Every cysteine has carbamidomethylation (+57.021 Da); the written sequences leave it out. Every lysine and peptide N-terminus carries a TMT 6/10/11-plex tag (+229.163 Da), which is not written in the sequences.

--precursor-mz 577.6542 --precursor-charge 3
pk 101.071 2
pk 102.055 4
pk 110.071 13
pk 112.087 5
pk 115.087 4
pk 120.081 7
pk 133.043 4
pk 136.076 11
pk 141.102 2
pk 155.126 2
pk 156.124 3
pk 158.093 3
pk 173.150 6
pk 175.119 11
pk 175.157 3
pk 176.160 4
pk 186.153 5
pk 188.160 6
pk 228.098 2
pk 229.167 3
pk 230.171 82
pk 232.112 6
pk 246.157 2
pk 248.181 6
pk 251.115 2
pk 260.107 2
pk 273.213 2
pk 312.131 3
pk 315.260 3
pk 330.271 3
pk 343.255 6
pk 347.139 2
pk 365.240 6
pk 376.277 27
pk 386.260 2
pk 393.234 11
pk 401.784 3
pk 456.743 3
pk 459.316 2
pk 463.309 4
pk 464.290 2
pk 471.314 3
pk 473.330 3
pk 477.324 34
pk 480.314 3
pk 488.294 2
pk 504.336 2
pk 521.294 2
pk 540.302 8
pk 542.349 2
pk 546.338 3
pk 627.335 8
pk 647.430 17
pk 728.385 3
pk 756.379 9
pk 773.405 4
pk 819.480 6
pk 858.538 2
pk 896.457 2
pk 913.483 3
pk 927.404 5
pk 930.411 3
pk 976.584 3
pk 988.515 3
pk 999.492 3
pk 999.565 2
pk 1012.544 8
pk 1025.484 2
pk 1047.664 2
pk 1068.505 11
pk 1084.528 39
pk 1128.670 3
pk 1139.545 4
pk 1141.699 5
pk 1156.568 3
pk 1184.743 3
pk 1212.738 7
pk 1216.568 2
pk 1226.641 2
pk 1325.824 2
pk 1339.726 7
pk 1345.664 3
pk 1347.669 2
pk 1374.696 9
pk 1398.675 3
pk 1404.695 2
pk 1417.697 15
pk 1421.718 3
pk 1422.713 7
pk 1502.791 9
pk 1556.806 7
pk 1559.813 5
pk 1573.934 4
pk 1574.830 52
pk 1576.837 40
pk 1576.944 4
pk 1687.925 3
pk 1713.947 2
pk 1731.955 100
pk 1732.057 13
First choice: YFSERGDAVTK - 99%
PTMs: only the fixed ones | Theoretical neutral mass: 1729.9405 Da | Error: +0.2 ppm | Share of listed intensity explained: 36% | Bond coverage: 8 of 10 | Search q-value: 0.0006 | Protein: Proteasome activator complex subunit 1 (PSME1, Q06323) | Order not fixed by the main ion series: G6-D7, A8-V9
Fragment ions: y1 (376.277), y2 (477.324), y4 (647.430), y6 (819.480), y7++ (488.294), b1 (393.234), b2 (540.302), b3 (627.335), b4 (756.379), b5++ (456.743), b7 (1084.528), y2-H2O (459.316), a1 (365.240), a4 (728.385), immonium E (102.055), immonium R-NH3 (112.087), immonium F (120.081), immonium Y (136.076), whole tag (230.171)

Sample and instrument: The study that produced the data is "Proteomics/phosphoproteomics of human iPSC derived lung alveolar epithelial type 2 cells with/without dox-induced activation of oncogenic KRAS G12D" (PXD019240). Material from Homo sapiens was analysed. Sample conditions: strain: iPSC line with NKX2-1 GFP and SFTPC tdTomato reporters; material: iPSC-derived alveolar epithelial type 2 cells; genotype: doxycycline-inducible KRAS G12D in AAVS1; extract: whole proteome; tmt mix: doxycycline vs vehicle. Peptides were generated by digestion with trypsin. Instrument used: Q Exactive HF-X. Processing: isotope clusters collapsed and converted to charge 1; other peaks left as measured.